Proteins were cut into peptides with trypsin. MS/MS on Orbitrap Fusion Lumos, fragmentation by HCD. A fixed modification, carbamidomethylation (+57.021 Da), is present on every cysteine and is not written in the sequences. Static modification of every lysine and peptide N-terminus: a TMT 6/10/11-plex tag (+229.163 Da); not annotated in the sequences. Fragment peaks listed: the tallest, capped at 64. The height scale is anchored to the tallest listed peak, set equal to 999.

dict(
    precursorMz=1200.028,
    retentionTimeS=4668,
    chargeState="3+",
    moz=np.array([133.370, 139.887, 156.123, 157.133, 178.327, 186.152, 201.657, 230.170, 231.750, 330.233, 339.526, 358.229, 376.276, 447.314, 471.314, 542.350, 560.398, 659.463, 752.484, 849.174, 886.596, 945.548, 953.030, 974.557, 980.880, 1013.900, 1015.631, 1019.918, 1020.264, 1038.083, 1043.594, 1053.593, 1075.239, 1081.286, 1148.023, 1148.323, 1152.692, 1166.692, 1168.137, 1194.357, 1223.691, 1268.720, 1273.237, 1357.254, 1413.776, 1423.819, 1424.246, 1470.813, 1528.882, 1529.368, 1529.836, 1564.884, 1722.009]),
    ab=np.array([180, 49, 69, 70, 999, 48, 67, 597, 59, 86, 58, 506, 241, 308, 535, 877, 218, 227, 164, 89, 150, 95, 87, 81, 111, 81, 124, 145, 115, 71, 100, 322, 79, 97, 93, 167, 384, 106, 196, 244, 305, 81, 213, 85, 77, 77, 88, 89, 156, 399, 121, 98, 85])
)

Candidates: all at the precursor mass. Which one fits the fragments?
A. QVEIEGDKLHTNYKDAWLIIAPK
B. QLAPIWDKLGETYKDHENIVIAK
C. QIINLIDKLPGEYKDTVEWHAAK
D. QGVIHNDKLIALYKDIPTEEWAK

QLAPIWDKLGETYKDHENIVIAK (B). Matched b and y ion counts: 3 for A, 19 for B, 4 for C and 3 for D.

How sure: 99%
Explained peaks:
230.17 → intact tag
330.23 → y4^2
358.23 → b1
376.28 → y1
447.31 → y2
471.31 → b2
542.35 → b3
560.40 → y3
659.46 → y4
752.48 → b5
886.60 → y6
1015.63 → y7
1038.08 → y14^2
1053.59 → b7
1152.69 → y8
1194.36 → precursor-NH3^3
1223.69 → b15^2
1273.24 → y16^2
1413.78 → b18^2
1423.82 → y18^2
1528.88 → y20^2